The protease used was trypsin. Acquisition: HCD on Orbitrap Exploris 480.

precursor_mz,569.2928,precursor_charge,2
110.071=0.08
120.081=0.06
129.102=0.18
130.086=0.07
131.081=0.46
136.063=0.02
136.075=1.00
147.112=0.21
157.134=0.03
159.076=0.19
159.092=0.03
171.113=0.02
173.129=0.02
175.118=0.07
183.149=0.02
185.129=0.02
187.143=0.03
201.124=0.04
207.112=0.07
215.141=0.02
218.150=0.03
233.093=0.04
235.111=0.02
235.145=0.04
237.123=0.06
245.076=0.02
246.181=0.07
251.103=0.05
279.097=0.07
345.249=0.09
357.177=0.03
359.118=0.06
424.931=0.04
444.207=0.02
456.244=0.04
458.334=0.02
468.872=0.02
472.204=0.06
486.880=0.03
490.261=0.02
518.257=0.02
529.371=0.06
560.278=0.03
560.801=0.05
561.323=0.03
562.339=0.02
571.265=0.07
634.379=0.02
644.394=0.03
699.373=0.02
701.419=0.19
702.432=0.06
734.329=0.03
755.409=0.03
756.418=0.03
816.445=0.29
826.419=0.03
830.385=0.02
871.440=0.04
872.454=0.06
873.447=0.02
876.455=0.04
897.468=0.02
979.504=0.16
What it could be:
* SAYDGDAIVVK 99%
Theoretical neutral mass: 1136.5714 Da | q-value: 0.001
Peak identities: [(147.11, "y1"), (246.18, "y2"), (345.25, "y3"), (458.33, "y4"), (529.37, "y5"), (644.39, "y6"), (701.42, "y7"), (816.45, "y8"), (979.50, "y9"), (490.26, "y9++"), (159.08, "b2"), (129.10, "y1-H2O"), (130.09, "y1-NH3"), (131.08, "a2"), (157.13, "internal AI-CO"), (185.13, "internal AI"), (251.10, "internal YD-CO"), (279.10, "internal YD"), (357.18, "internal GDAI"), (359.12, "internal DGDA"), (136.08, "Y immonium")]